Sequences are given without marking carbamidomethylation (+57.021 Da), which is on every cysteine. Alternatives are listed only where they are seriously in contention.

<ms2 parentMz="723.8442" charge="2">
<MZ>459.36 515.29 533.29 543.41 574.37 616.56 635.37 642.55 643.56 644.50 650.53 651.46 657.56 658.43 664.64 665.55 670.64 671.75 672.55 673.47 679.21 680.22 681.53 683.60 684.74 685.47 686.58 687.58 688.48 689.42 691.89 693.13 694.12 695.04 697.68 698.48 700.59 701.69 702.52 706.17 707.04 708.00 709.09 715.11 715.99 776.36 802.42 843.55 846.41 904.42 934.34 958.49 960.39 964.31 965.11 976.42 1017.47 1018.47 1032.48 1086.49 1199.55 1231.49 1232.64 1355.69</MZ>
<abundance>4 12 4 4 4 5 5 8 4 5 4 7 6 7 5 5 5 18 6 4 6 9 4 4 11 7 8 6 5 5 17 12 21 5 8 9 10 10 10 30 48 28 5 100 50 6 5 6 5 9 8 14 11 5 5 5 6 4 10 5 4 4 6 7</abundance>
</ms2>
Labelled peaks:
846.41	y8
515.29	b9++
1086.49	y10-NH3
1199.55	y11-H2O
958.49	b8 or y9-NH3
715.11	precursor-H2O++
Peptide matches:
* DNNQENDKASIAK 0.55

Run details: The biological source of the sample is Magallana gigas. Sample details: material: gill mitochondria; extract: phosphoprotein-enriched mitochondrial proteins. The digest was prepared with trypsin. Expect fragment mass errors of up to 0.5 m/z.